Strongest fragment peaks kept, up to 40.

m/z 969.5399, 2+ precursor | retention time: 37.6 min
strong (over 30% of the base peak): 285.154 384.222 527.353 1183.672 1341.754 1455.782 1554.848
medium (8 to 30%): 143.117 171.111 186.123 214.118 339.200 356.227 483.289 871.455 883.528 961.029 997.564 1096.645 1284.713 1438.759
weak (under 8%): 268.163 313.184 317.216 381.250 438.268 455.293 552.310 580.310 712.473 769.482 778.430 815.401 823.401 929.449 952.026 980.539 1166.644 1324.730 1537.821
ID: GINVVNGTSVNNGGKPLGIK
Confidence: 99%
Modifications: none; Precursor error: -2.2 ppm; Share of listed intensity explained: 85%; Bond coverage: 13 of 19; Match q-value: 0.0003; Neutral mass: 1937.065 Da; Order taken from the database: G1-I2, N6-G7, G14-K15, P16-L17, G18-K20
Identified fragments: y15+ 1455.78, b3+ 285.15, y16+ 1554.85, b4+ 384.22, y5+ 527.35, y12+ 1183.67, a4+ 356.23, y15-NH3+ 1438.76, y10+ 997.56, parent-NH3++ 961.03, a2+ 143.12, b2+ 171.11, b5+ 483.29, y9+ 883.53, internal-NV 214.12, y13+ 1284.71, y11+ 1096.65, internal-GK 186.12, y16-NH3+ 1537.82, y3+ 317.22, internal-PLG 268.16, y8+ 769.48, b6-NH3+ 580.31, a5+ 455.29, y12-NH3+ 1166.64, y10-NH3+ 980.54, y7+ 712.47, internal-NVV 313.18

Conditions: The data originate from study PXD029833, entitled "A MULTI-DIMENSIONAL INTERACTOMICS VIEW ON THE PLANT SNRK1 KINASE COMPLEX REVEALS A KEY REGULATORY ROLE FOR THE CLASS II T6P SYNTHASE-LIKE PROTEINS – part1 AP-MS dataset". The sample analysed here came from Arabidopsis thaliana. GSrhino tag affinity purification on IgG magnetic beads from total protein extracts (some with DSP cross-linking or digitonin, or TAP), on-bead or in-solution Trypsin/Lys-C digestion, label-free LC-MS/MS on LTQ Orbitrap Velos or Q Exactive. Protein cleavage by trypsin.